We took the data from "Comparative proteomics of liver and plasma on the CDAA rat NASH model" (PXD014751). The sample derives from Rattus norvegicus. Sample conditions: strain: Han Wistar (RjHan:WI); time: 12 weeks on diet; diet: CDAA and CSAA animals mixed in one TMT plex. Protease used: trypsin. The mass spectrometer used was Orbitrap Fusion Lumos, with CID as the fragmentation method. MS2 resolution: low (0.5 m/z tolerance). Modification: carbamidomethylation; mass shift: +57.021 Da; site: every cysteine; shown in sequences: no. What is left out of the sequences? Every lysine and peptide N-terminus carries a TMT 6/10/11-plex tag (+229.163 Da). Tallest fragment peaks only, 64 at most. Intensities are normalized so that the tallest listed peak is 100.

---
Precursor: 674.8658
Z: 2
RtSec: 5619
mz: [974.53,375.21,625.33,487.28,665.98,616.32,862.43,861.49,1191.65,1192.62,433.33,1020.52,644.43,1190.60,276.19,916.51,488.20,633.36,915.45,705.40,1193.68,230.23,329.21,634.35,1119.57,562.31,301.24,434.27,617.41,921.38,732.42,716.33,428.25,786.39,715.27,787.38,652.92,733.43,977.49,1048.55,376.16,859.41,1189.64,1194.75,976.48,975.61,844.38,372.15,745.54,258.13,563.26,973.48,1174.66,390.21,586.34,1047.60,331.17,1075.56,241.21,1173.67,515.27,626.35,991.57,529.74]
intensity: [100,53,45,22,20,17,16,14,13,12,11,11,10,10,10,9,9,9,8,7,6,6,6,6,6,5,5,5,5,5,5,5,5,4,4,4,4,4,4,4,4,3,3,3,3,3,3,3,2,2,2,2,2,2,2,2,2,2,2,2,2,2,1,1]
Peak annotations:
- 375.21: y3
- 705.40: y6
- 921.38: y8
- 1020.52: y9
- 329.21: b1
- 428.25: b2
- 644.43: b4
- 745.54: b5
- 859.41: b6
- 974.53: b7
- 1075.56: b8
- 586.34: y5-H2O
- 301.24: a1
- 487.28: a3
- 616.32: a4 or b9(2+)
- 665.98: precursor-H2O(2+)
- 376.16: y3 M+1
- 975.61: b7 M+1
Likeliest peptide: VVSETNDTRV
Estimated confidence: near certain, 99%
PTMs: only the fixed ones
Chemical formula: C53[13C]4H98N15[15N]O21
Monoisotopic mass: 1347.7197 Da
Precursor mass error: -2.0 ppm
Bond coverage: 7 of 9
Neutral mass: 1347.717 Da
Cleavage: one end was not made by the enzyme